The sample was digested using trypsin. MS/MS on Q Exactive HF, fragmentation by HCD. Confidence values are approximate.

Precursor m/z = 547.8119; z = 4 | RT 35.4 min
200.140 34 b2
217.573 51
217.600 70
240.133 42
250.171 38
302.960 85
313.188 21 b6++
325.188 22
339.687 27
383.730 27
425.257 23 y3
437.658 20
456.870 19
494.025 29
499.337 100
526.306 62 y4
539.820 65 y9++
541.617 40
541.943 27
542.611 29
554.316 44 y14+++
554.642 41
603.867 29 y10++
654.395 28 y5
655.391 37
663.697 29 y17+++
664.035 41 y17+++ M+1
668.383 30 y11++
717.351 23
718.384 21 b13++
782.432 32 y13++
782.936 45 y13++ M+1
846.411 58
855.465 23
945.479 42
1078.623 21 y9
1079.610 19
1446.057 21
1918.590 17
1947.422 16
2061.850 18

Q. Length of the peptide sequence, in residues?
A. The peptide has 19 residues.

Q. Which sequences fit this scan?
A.
1) AKKEAPPMEKPEVVKTHLR (prob. 0.99)

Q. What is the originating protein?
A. Small ribosomal subunit protein uS19 (RPS15, P62841), residues 63 to 81.

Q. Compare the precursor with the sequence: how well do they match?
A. The calculated m/z equals 547.8122; accordingly, the error equals -0.6 ppm.

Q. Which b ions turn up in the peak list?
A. b2, b6 and b13.

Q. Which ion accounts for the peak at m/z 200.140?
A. mz=200.140; ion=b2; description=the first 2 residues (AK), charge 1+